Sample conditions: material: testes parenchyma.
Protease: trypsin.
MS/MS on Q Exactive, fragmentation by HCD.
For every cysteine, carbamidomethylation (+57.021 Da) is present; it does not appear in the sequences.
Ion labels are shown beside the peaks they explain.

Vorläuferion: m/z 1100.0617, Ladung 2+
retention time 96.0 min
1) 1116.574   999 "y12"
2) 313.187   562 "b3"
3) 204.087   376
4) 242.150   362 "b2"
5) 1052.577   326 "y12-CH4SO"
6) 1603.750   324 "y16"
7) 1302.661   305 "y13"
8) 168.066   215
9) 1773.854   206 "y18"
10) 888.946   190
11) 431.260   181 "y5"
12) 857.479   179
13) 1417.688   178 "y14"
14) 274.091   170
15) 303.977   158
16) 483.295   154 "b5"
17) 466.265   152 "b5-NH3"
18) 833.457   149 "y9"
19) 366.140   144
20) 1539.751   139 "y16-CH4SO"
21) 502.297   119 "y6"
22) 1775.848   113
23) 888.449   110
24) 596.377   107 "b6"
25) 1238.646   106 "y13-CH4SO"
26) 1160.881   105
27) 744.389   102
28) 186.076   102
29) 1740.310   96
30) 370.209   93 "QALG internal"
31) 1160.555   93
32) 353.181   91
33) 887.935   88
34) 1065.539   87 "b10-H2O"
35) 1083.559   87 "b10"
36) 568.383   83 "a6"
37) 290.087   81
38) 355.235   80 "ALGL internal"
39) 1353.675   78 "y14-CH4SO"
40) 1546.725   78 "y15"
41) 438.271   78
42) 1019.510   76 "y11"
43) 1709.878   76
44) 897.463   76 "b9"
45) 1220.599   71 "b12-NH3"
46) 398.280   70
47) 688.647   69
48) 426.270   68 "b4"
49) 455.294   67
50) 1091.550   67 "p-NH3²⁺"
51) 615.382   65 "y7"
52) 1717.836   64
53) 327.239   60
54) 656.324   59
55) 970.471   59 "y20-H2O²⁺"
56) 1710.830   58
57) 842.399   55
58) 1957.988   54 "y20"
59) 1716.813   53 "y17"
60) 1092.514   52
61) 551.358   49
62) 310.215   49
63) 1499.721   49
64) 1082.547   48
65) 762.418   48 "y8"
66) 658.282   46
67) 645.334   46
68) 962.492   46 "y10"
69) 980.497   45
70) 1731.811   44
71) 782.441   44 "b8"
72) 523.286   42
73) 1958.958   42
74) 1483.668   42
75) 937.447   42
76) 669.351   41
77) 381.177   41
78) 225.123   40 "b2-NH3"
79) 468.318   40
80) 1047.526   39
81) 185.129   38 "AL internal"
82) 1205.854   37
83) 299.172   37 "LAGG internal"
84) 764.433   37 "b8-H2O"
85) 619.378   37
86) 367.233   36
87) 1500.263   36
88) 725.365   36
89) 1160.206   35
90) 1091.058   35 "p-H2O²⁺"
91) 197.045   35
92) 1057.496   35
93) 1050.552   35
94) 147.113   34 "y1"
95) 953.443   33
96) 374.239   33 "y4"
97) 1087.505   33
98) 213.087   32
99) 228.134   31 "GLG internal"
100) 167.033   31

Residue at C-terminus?
K, that is, lysine.

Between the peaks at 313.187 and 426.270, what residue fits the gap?
Between the peaks lies a gap of 113.083, matching leucine or isoleucine (L/I), for which the residue mass is 113.084.

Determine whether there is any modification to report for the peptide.
Yes. What should be reported: oxidation on M15.

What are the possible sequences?
IQALGLGEDWPGEAM[+15.9949]LAGGGLK, probability 0.99

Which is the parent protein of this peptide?
Procollagen-lysine,2-oxoglutarate 5-dioxygenase 1 (PLOD1, O77588), residues 55 to 76.

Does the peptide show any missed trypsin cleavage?
None present.